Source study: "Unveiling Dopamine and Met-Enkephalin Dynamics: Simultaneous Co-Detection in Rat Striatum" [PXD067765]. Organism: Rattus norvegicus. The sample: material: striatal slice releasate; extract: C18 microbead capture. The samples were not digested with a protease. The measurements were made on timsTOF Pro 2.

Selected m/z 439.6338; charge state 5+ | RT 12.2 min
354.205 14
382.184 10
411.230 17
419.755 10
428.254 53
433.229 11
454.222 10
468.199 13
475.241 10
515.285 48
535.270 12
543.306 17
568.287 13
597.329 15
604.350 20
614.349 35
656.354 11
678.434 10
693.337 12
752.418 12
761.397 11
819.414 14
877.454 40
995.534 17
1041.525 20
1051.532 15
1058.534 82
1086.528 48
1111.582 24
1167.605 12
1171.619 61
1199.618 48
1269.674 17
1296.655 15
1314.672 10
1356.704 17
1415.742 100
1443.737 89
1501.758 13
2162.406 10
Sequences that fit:
- SYKREREHIPFHVSPGVR - probable, 90%
PTMs: none | Precursor error: -10.4 ppm | Share of listed intensity explained: 68% | Backbone bonds with an ion: 8 of 17 | Source protein: Microtubule-associated protein 7 (Map7, A0ABK0L9L9) | Measured neutral mass: 2193.133 Da | Residues whose order the peaks leave open: S1-E7, P15-R18
Identified fragments: 1415.742 -> a11 | 1443.737 -> b11 | 1058.534 -> a8 | 1171.619 -> a9 | 428.254 -> y4 | 1199.618 -> b9 | 515.285 -> y5 | 1086.528 -> b8 | 614.349 -> y6 | 995.534 -> y9 | 411.230 -> y4-NH3 | 1356.704 -> y12-H2O | 597.329 -> y6-NH3 | 1296.655 -> b10 | 568.287 -> internal PFHVS | 535.270 -> b8-NH3++ | 475.241 -> b7++ | 382.184 -> internal PFH